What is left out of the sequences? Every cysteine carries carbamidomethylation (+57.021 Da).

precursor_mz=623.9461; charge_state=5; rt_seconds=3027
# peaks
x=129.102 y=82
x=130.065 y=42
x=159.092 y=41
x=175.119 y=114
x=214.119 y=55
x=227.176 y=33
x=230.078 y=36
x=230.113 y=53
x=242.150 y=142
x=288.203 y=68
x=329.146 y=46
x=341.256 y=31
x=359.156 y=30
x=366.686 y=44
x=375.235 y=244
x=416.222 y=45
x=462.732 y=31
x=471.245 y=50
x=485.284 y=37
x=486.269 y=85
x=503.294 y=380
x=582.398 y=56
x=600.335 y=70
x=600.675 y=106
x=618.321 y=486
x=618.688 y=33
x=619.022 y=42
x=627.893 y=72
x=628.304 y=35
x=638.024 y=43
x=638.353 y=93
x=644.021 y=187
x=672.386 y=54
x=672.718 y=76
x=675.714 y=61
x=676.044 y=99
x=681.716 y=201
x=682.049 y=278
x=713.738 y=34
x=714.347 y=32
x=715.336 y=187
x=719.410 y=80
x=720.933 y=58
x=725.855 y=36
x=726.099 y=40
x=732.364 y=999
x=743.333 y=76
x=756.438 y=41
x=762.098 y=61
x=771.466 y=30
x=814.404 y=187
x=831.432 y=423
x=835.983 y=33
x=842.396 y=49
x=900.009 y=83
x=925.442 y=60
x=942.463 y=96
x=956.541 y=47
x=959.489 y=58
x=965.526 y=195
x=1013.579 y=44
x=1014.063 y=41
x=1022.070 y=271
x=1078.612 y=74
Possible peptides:
1. KLVQLSSKEKIWTQEMLLQVNDQSLR via the M+1 peak (probable, 90%)
Modified residues: none
Labelled peaks: y1 at 175.119, y2 at 288.203, y3 at 375.235, y4 at 503.294, y5 at 618.321, y6 at 732.364, y6²⁺ at 366.686, y7 at 831.432, y7²⁺ at 416.222, y8 at 959.489, b3 at 341.256, b5 at 582.398, b11²⁺ at 627.893, b12²⁺ at 720.933, b15²⁺ at 900.009, b15³⁺ at 600.335, b16²⁺ at 965.526, b16³⁺ at 644.021, b17²⁺ at 1022.070, b17³⁺ at 681.716, b18²⁺ at 1078.612, b18³⁺ at 719.410, b19³⁺ at 762.098, y4-H2O at 485.284, y4-NH3 at 486.269, y6-H2O at 714.347, y6-NH3 at 715.336, y7-NH3 at 814.404, y8-NH3 at 942.463, y8-H2O²⁺ at 471.245, internal VN at 214.119, internal LL at 227.176, internal ND at 230.078, internal TQ at 230.113, internal QL at 242.150, internal VND at 329.146, internal TQE at 359.156, W immonium at 159.092, b15³⁺ isotope at 600.675, b17³⁺ isotope at 682.049

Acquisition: The sample material stems from Homo sapiens. Proteins were digested with trypsin. Peptides were fragmented with HCD.